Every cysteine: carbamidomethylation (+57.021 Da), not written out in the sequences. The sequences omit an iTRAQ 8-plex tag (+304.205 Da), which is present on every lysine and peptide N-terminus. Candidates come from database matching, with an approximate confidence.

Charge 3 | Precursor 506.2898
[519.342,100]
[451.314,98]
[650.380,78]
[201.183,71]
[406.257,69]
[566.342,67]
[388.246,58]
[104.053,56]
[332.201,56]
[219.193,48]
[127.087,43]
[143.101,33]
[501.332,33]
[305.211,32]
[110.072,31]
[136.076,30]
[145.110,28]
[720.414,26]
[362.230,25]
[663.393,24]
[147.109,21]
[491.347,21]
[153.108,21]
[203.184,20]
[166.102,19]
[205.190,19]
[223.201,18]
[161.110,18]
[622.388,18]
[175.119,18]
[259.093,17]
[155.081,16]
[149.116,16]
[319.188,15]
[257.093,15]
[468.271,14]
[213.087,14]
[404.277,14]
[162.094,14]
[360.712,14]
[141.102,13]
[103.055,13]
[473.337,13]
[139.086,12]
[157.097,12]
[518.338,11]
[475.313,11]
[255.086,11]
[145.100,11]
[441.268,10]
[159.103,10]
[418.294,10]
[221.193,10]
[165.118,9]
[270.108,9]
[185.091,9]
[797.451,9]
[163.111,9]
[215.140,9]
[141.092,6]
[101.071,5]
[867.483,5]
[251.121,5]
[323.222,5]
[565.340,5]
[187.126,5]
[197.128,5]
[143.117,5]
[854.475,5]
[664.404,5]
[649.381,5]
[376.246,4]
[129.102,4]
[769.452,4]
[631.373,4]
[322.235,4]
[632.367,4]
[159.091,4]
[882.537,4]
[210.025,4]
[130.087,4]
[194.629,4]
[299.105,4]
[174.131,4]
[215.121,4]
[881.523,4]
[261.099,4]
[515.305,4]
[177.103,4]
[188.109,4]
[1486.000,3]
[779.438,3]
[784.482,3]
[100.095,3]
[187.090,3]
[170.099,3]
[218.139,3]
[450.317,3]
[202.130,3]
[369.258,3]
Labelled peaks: y1 +K 451.314; y2 +D 566.342; y3 +P 663.393; y3 2+ 332.201; y4 +G 720.414; y4 2+ 360.712; y5 +F 867.483; b1 +T 406.257; b2 +I 519.342; b3 +M 650.380; b4 +F 797.451; b5 +G 854.475; b2-H2O 501.332; b3-H2O 632.367; b4-H2O 779.438; a2 491.347; a3 622.388; a4 769.452; internal GPD 270.108; imm M 104.053; cleaved tag 305.211
Match: TIMFGPDK (confidence 90%)
Error: -6.9 ppm
Explained intensity: 43%
Precursor neutral mass: 1515.848 Da
Termini: one end was not made by the enzyme
Order taken from the database: none

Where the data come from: Peptides were produced with trypsin as the protease. Note that the instrument was Q Exactive.